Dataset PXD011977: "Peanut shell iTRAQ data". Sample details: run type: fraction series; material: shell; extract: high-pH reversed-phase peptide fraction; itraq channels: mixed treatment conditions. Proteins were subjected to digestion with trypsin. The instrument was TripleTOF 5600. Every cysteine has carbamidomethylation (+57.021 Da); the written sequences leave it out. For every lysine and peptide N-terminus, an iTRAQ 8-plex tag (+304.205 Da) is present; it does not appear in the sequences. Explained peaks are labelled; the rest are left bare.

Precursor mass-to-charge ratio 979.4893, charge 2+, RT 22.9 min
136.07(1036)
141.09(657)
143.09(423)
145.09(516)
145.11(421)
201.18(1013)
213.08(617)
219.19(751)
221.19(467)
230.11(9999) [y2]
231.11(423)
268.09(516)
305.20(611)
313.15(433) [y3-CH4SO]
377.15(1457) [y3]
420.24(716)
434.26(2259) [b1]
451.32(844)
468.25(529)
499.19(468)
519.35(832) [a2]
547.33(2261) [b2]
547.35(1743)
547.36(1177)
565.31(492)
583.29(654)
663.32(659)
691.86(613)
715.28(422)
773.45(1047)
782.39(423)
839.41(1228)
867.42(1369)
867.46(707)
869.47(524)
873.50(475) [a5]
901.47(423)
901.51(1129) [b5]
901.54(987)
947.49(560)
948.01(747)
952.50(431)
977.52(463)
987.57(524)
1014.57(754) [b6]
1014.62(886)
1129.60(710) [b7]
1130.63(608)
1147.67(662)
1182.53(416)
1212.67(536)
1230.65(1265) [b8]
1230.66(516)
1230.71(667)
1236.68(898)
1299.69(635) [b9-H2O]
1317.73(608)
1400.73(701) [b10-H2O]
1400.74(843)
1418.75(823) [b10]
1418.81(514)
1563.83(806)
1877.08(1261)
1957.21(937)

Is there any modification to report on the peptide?
Yes. The peptide carries the following: oxidation on M12.

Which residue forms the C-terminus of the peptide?
Asparagine, written N.

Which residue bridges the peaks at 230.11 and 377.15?
The spacing comes out at 147.04. That corresponds to methionine (M) with oxidation, residue mass 147.04.

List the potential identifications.
ELPEQIDTSTYM[Oxidation]PN [0.99]

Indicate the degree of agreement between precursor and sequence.
Theoretical m/z = 979.4719, thus error = +17.7 ppm.

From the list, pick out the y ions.
y2 and y3.

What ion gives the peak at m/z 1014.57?
Assignment for m/z 1014.57: b6, i.e. the first 6 residues (ELPEQI), charge 1+.